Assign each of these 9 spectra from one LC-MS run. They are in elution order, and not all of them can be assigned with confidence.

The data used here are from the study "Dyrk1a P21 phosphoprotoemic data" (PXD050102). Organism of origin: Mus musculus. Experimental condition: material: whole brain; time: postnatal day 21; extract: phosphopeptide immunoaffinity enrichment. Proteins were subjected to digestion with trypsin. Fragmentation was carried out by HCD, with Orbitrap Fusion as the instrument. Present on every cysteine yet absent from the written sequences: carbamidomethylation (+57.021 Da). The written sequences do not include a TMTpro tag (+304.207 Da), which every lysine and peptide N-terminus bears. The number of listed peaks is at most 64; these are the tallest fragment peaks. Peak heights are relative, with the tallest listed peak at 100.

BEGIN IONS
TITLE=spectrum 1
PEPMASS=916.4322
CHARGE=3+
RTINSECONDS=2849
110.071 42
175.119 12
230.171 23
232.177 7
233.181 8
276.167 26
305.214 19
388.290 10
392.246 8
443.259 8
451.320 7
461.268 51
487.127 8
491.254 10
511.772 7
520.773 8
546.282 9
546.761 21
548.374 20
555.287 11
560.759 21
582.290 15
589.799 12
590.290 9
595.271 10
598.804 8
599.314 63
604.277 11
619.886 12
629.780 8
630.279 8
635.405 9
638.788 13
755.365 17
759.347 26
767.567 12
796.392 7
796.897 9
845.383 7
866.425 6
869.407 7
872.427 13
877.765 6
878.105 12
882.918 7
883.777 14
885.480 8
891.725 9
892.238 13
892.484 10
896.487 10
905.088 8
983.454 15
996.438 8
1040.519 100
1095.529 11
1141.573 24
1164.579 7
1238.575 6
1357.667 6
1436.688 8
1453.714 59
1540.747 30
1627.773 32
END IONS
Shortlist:
* SS[Phospho]PVNNHSSPSQTPALCPPETR - firm, 98%
PTMs: phosphorylation on S2 | Backbone bonds with an ion: 14 of 21 | Protein match: Centrosomal protein of 170 kDa (Cep170, Q6A065) | Protein's organism: Mus musculus | Stretches of unproven order: S2-V4, P10-Q12, P14-A15, P18-E20
Peak identities: 175.119 y(1); 276.167 y(2); 599.314 y(5); 759.347 y(6); 872.427 y(7); 1040.519 y(9); 1141.573 y(10); 1453.714 y(13); 1540.747 y(14); 1627.773 y(15); 882.918 y(16) 2+; 392.246 b(1); 755.365 b(4); 869.407 b(5); 983.454 b(6); 560.759 b(7) 2+; 604.277 b(8) 2+; 582.290 y(5)-NH3; 1436.688 y(13)-NH3; 461.268 b(2)-H3PO4; 885.480 b(6)-H3PO4; 511.772 b(7)-H3PO4 2+; 555.287 b(8)-H3PO4 2+; 595.271 b(8)-H2O 2+; 598.804 b(9)-H3PO4 2+; 638.788 b(9)-H2O 2+; 845.383 b(13)-H2O 2+; 883.777 p-H3PO4 3+; 110.071 Imm-H; 305.214 whole tag

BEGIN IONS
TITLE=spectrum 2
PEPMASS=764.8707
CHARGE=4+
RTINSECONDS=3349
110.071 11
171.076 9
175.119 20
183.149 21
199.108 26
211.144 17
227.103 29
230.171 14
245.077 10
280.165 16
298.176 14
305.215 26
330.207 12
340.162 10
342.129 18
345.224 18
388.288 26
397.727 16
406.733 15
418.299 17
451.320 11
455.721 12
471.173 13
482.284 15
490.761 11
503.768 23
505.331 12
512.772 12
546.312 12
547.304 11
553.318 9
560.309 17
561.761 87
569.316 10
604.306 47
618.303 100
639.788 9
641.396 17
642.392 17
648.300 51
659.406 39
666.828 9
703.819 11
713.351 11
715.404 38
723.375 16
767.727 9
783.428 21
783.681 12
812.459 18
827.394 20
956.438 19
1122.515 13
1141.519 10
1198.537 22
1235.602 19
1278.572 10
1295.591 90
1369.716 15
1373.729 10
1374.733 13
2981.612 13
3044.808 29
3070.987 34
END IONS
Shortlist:
* ISHTS[Phospho]PDIPLSTQPGGQENCAHAVR - fair, 70%
* ISHT[Phospho]SPDIPLSTQPGGQENCAHAVR - speculative, 25%
The fragments leave the site open.
Protein match: Synaptotagmin-9 (Syt9, Q9R0N9) | Protein's organism: Mus musculus
Peak identities (best match): 175.119 y(1); 345.224 y(3); 482.284 y(4); 553.318 y(5); 713.351 y(6); 827.394 y(7); 956.438 y(8); 1141.519 y(10); 1198.537 y(11); 1295.591 y(12); 648.300 y(12) 2+; 418.299 b(1); 505.331 b(2); 642.392 b(3); 455.721 b(5) 2+; 1122.515 b(7); 561.761 b(7) 2+; 1235.602 b(8); 618.303 b(8) 2+; 666.828 b(9) 2+; 723.375 b(10) 2+; 1278.572 y(12)-NH3; 639.788 y(12)-NH3 2+; 703.819 y(13)-NH3 2+; 812.459 b(5)-H3PO4; 406.733 b(5)-H3PO4 2+; 512.772 b(7)-H3PO4 2+; 569.316 b(8)-H3PO4 2+; 183.149 int(IP-CO); 211.144 int(IP); 280.165 int(PLS-H2O); 298.176 int(PLS); 340.162 int(QPGG); 110.071 Imm-H; 305.215 whole tag

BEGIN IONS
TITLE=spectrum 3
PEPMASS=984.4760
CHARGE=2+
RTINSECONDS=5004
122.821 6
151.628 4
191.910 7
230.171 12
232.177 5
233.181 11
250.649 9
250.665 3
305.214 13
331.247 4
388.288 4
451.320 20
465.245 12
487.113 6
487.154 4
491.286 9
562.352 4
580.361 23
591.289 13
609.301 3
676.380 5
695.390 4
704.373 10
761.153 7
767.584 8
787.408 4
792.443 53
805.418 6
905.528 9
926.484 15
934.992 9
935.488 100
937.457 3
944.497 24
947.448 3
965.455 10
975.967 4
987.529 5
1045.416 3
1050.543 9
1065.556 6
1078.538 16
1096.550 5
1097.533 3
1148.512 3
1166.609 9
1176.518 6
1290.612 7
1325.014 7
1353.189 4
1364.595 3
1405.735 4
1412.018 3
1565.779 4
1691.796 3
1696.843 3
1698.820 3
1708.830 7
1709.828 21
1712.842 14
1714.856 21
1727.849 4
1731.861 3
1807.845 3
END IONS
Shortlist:
* CGS[Phospho]LTCLPDEK - firm, 98%
PTMs: phosphorylation on S3 | Backbone bonds with an ion: 8 of 10 | Protein match: Zinc finger FYVE domain-containing protein (Zfyve9, A2A8R0) | Protein's organism: Mus musculus | Stretches of unproven order: G2-L4
Peak identities: 451.320 y(1); 580.361 y(2); 695.390 y(3); 792.443 y(4); 905.528 y(5); 1065.556 y(6); 1166.609 y(7); 465.245 b(1); 1176.518 b(7); 562.352 y(2)-H2O; 1405.735 y(10)-H3PO4; 591.289 b(3)-H3PO4; 704.373 b(4)-H3PO4; 805.418 b(5)-H3PO4; 965.455 b(6)-H3PO4; 1045.416 b(6)-H2O; 1078.538 b(7)-H3PO4; 1290.612 b(9)-H3PO4; 1148.512 a(7); 935.488 p-H3PO4 2+; 975.967 p-NH3 2+; 305.214 whole tag

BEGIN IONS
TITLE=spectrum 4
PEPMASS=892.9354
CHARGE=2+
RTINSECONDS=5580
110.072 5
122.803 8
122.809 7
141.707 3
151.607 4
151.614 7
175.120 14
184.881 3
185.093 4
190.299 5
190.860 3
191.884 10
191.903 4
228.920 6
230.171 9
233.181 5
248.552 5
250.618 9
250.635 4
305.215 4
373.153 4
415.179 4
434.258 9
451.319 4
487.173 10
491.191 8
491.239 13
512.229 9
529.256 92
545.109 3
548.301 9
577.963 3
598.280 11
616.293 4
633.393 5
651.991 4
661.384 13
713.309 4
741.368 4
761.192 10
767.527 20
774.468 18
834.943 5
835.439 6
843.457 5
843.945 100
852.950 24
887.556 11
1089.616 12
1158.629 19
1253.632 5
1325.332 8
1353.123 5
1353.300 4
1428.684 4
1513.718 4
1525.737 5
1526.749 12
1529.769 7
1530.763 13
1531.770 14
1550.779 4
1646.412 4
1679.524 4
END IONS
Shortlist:
* ENLLLSDS[Phospho]PPCR - firm, 99%
PTMs: phosphorylation on S8 | Backbone bonds with an ion: 8 of 11 | Protein match: Rho-associated protein kinase 2 (Rock2, P70336) | Protein's organism: Mus musculus | Stretches of unproven order: S6-D7, P9-C11
Peak identities: 175.120 y(1); 529.256 y(4); 434.258 b(1); 548.301 b(2); 661.384 b(3); 774.468 b(4); 887.556 b(5); 1089.616 b(7); 415.179 y(3)-NH3; 512.229 y(4)-NH3; 598.280 y(5)-H3PO4; 713.309 y(6)-H3PO4; 1253.632 y(11)-H3PO4; 1158.629 b(8)-H3PO4; 633.393 a(3); 843.945 p-H3PO4 2+; 305.215 whole tag

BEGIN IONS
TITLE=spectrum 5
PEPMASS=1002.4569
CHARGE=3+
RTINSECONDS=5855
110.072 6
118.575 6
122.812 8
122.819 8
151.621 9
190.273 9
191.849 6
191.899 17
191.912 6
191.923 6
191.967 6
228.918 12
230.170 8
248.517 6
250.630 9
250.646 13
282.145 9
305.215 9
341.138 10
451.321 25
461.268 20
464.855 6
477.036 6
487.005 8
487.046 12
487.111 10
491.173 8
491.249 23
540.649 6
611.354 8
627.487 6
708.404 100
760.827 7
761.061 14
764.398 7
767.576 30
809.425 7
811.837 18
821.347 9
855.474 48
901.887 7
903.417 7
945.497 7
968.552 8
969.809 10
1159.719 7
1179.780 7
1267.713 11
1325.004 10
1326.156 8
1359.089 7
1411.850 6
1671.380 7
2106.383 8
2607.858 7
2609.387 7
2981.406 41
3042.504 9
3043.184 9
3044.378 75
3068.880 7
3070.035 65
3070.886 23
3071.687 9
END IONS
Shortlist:
* SS[Phospho]PS[Phospho]HSTTSGETDPTTIFPCK - speculative, 25%
* SS[Phospho]PSHS[Phospho]TTSGETDPTTIFPCK - speculative, 20%
* SS[Phospho]PSHSTTS[Phospho]GETDPTTIFPCK - speculative, 5%
* other - tentative, 50%
The fragments leave the site open.
Peak identities (best match): 451.321 y(1); 611.354 y(2); 708.404 y(3); 855.474 y(4); 968.552 y(5); 1267.713 y(8); 461.268 b(2)-H3PO4; 969.809 p-H3PO4 3+; 110.072 Imm-H; 305.215 whole tag

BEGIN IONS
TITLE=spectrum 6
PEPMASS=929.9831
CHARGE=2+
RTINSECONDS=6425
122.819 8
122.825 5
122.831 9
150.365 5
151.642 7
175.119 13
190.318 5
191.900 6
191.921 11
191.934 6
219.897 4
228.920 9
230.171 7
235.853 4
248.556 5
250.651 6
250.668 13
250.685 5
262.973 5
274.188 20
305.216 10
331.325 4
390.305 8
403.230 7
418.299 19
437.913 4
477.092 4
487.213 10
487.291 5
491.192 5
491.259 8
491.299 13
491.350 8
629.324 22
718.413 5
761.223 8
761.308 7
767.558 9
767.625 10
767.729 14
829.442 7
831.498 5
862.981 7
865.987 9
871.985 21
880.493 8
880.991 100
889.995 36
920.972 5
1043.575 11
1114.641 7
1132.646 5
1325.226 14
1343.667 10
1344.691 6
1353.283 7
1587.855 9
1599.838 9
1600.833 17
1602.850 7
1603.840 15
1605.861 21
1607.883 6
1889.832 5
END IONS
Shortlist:
* LGSSS[Phospho]LTSIPEEVR - tentative, 45%
* LGSS[Phospho]SLTSIPEEVR - speculative, 35%
* LGS[Phospho]SSLTSIPEEVR - speculative, 20%
The fragments leave the site open.
Protein match: SCY1-like protein 2 (Scyl2, Q8CFE4) | Protein's organism: Mus musculus
Peak identities (best match): 175.119 y(1); 274.188 y(2); 403.230 y(3); 629.324 y(5); 829.442 y(7); 1043.575 y(9); 418.299 b(1); 718.413 b(5)-H3PO4; 831.498 b(6)-H3PO4; 1132.646 b(9)-H3PO4; 390.305 a(1); 880.991 p-H3PO4 2+; 920.972 p-H2O 2+; 305.216 whole tag

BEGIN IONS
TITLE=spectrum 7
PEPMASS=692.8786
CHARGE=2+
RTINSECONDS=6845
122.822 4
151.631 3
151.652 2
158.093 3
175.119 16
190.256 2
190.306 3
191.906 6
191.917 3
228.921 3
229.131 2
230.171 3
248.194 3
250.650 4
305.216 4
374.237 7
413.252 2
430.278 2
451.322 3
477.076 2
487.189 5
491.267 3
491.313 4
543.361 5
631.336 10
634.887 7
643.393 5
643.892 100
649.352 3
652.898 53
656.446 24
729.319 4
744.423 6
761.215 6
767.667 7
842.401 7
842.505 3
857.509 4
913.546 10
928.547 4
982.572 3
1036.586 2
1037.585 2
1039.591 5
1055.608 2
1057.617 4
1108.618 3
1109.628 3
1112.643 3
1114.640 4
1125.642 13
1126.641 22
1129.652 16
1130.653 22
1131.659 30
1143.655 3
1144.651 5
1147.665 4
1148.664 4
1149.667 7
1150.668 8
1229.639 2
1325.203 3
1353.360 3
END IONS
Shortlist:
* S[Phospho]AADIIALAR - firm, 99%
PTMs: phosphorylation on S1 | Backbone bonds with an ion: 6 of 9 | Protein match: Dihydropyrimidinase-related protein 1 (Crmp1, P97427) | Protein's organism: Mus musculus | Stretches of unproven order: A3-D4, A7-A9
Peak identities: 175.119 y(1); 430.278 y(4); 543.361 y(5); 656.446 y(6); 842.505 y(8); 913.546 y(9); 729.319 b(4); 842.401 b(5); 158.093 y(1)-NH3; 229.131 y(2)-NH3; 413.252 y(4)-NH3; 631.336 b(4)-H3PO4; 744.423 b(5)-H3PO4; 857.509 b(6)-H3PO4; 928.547 b(7)-H3PO4; 643.892 p-H3PO4 2+; 305.216 whole tag

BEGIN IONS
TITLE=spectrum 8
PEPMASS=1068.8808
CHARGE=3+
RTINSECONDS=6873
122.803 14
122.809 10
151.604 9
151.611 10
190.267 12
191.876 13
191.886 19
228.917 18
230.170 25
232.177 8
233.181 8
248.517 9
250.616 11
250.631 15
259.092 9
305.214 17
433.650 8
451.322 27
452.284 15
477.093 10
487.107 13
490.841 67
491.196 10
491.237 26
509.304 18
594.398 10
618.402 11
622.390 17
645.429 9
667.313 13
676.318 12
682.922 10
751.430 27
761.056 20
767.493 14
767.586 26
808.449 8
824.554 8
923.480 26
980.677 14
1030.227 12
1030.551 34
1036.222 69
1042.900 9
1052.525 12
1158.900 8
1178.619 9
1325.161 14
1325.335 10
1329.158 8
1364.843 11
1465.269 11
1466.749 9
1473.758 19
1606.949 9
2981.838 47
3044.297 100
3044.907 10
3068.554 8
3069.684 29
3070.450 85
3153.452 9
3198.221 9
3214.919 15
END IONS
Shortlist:
* FGLEGDEESTMLEESVS[Phospho]PKK - good, 85%
* FGLEGDEESTMLEES[Phospho]VSPKK - speculative, 15%
The fragments leave the site open.
PTMs: phosphorylation on S17 | Backbone bonds with an ion: 9 of 19 | Protein match: Talin-2 (Tln2, Q71LX4) | Protein's organism: Mus musculus | Stretches of unproven order: E8-S17, P18-K19
Peak identities (best match): 451.322 y(1); 980.677 y(3); 490.841 y(3) 2+; 452.284 b(1); 509.304 b(2); 622.390 b(3); 751.430 b(4); 808.449 b(5); 923.480 b(6); 1052.525 b(7); 618.402 y(6)-H3PO4 2+; 1364.843 y(7)-H3PO4; 682.922 y(7)-H3PO4 2+; 1178.619 y(16)-H3PO4 2+; 594.398 a(3); 1036.222 p-H3PO4 3+; 305.214 whole tag

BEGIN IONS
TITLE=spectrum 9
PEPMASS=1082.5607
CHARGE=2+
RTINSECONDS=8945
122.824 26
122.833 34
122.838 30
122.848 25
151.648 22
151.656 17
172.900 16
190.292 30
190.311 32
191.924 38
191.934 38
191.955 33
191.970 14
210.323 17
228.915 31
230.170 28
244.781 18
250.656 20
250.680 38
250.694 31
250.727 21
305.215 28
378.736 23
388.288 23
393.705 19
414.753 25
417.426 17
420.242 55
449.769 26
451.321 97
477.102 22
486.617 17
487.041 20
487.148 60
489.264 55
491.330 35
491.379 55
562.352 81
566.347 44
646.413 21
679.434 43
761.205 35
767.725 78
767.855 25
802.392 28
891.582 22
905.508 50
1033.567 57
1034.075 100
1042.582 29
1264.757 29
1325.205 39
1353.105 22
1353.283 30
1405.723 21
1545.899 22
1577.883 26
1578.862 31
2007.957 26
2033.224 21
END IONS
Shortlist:
* DS[Phospho]PESPFEVIIDK - good, 85%
* DSPES[Phospho]PFEVIIDK - speculative, 10%
The fragments leave the site open.
PTMs: phosphorylation on S2 | Backbone bonds with an ion: 7 of 12 | Protein match: Reticulon-3 (Rtn3, Q9ES97) | Protein's organism: Mus musculus | Stretches of unproven order: P3-S5, P6-E8, V9-I10
Peak identities (best match): 451.321 y(1); 566.347 y(2); 679.434 y(3); 891.582 y(5); 1264.757 y(8); 1577.883 y(11); 420.242 b(1); 489.264 b(2)-H3PO4; 802.392 b(5)-H3PO4; 1033.567 p-H3PO4 2+; 305.215 whole tag; 1034.075 p-H3PO4 2+ iso1